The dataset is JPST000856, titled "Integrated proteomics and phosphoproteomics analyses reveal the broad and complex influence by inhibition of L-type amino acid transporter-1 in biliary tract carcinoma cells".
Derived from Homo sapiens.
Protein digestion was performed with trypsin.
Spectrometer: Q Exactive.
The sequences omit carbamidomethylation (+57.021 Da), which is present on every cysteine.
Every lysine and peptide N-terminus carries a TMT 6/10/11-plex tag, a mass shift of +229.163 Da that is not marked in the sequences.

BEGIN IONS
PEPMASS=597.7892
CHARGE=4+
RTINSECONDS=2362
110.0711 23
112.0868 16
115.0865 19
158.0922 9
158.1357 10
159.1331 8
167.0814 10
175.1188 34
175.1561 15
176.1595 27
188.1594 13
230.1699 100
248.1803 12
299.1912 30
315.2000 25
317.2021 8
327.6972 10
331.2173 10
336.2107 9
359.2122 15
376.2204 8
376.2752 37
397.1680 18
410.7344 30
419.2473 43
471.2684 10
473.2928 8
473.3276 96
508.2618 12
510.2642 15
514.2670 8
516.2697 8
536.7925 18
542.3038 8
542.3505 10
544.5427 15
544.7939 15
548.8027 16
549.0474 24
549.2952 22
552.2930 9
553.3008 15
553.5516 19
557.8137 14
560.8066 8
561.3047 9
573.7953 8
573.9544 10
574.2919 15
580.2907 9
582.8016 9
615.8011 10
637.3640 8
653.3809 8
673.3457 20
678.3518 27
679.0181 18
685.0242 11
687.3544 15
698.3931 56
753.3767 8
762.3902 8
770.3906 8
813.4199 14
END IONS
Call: ERRPS(ph)PGEMRDQS(ph)PK
Assignment confidence: almost certain
Close rivals: n/a
Modified residues: phosphorylation on S5 and phosphorylation on S13 | Calculated monoisotopic mass: 2387.1224 Da
Fragment assignments: 230.1699: cleaved tag, 473.3276: y2, 419.2473: b5-H3PO4^2, 376.2752: y1, 678.3518: y10-H3PO4^2, 536.7925: y7-H3PO4^2, 112.0868: immonium R-NH3, 359.2122: b1, 542.3505: y3-H3PO4, 327.6972: b3-NH3^2, 471.2684: y6-H3PO4^2, 331.2173: a1, 336.2107: b3^2, 561.3047: b8-H3PO4^2 iso1, 376.2204: b4-NH3^2, 560.8066: b8-H3PO4^2